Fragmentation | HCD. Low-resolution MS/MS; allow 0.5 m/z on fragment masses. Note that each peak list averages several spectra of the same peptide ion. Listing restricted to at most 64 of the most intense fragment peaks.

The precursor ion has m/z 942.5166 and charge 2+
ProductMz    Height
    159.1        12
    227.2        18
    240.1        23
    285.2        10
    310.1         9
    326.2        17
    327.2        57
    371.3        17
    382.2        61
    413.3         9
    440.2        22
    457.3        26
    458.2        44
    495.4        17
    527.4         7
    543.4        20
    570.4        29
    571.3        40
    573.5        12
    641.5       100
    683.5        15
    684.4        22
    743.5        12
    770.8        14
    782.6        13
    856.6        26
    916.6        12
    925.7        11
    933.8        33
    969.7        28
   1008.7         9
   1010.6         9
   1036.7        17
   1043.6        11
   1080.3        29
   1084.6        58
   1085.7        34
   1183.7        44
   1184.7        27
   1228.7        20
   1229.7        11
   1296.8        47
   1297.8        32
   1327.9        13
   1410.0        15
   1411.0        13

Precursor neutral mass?
Mass (neutral) 1883.019 Da, computed as (m/z − 1.00728) × 2.

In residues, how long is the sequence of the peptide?
17 residues long.

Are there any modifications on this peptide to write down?
No reportable modification.

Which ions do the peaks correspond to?
b2-NH3 = 240.1 | b3-H2O = 326.2 | b3-NH3 = 327.2 | y3-NH3 = 371.3 | b4-H2O = 457.3 | b4-NH3 = 458.2 | y5-NH3 = 527.4 | b5-H2O = 570.4 | b5-NH3 = 571.3 | y6 = 641.5 | b6-H2O = 683.5 | b6-NH3 = 684.4 | b7-H2O = 782.6 | y8 = 856.6 | parent-H2O^2 = 933.8 | y9 = 969.7 | b9-H2O = 1010.6 | y10 = 1084.6 | y10 M+1 = 1085.7 | y11 = 1183.7 | y11 M+1 = 1184.7 | y12 = 1296.8 | y12 M+1 = 1297.8 | y13 = 1410.0 | y13 M+1 = 1411.0

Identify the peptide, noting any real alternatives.
QQSMILVDINTPGVQIK (confidence 0.98)

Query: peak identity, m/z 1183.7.
For m/z 1183.7, the assignment is y11: the last 11 residues (VDINTPGVQIK), charge 1+.